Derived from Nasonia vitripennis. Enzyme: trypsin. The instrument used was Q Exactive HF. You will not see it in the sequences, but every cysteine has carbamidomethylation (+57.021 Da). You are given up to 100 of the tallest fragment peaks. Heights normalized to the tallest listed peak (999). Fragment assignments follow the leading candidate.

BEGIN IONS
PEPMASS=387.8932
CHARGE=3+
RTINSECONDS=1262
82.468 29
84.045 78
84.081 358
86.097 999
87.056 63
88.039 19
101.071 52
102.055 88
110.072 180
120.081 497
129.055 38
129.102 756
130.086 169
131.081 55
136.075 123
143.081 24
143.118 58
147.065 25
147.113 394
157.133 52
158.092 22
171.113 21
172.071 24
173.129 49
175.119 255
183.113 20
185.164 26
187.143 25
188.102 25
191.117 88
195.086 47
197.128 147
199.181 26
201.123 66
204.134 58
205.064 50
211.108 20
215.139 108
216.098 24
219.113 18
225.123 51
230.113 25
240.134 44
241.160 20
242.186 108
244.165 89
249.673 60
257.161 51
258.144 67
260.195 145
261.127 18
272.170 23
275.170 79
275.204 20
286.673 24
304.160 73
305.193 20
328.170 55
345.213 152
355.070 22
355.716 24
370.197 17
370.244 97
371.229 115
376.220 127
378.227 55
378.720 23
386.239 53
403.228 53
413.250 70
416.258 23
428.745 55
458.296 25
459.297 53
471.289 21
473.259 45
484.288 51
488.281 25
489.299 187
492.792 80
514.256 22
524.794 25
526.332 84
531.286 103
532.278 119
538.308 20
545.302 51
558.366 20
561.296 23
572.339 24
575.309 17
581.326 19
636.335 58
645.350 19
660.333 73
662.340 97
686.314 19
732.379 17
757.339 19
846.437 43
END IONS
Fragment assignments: 147.113: y1 +K | 275.170: y2 +Q | 376.220: y3 +T | 489.299: y4 +L | 636.335: y5 +M[Oxidation] | 524.794: y9²⁺ | 242.186: b2 +IK | 413.250: b4 +GN | 526.332: b5 +I | 129.102: y1-H2O | 130.086: y1-NH3 | 257.161: y2-H2O | 258.144: y2-NH3 | 471.289: y4-H2O | 572.339: y5-CH4SO | 846.437: y7-NH3 | 492.792: y9-CH4SO²⁺ | 84.045: immonium Q-NH3 | 84.081: immonium K-NH3 | 86.097: immonium L/I | 87.056: immonium N | 101.071: immonium Q
Best candidate: IKGNIM[Oxidation]LTQK (confident, 99%)
PTMs: oxidation on M6; Precursor mass error: -0.8 ppm; Matched intensity: 46%; Cleavages seen: 8 of 9; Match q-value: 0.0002; Protein: Peroxisomal multifunctional enzyme type 2 (100123018, A0A7M7G8S9); Neutral mass: 1160.658 Da; Residues the ladder does not order: G3-N4